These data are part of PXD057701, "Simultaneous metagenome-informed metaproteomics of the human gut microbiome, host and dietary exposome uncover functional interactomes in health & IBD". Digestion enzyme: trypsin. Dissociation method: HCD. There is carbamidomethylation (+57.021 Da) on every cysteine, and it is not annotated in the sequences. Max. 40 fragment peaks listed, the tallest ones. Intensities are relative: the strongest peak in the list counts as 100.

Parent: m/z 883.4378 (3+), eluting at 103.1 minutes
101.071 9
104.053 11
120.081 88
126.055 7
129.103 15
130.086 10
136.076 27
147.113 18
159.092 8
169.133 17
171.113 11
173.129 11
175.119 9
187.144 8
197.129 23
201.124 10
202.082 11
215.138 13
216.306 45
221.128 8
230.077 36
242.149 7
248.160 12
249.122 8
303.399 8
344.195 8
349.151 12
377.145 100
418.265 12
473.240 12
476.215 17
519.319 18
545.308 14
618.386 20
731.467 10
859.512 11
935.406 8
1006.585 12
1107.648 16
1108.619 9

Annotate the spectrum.
y(1) = 147.113 | y(2) = 248.160 | y(4) = 418.265 | y(5) = 519.319 | y(6) = 618.386 | y(7) = 731.467 | y(8) = 859.512 | y(9) = 1006.585 | y(10) = 1107.648 | b(2) = 230.077 | b(3) = 377.145 | b(4) = 476.215 | y(1)-H2O = 129.103 | y(1)-NH3 = 130.086 | y(4)-NH3(2+) = 201.124 | a(2) = 202.082 | a(3) = 349.151 | internal VP-CO = 169.133 | internal GL = 171.113 | internal LT-CO = 187.144 | internal VP = 197.129 | internal LT = 215.138 | internal TF-CO = 221.128 | internal QI = 242.149 | internal TF = 249.122 | internal FVP = 344.195 | internal PVFE = 473.240 | immonium Q = 101.071 | immonium M = 104.053 | immonium F = 120.081

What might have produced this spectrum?
#1 NDFVPVFESSSNSMTFQIVTGLTK (99%)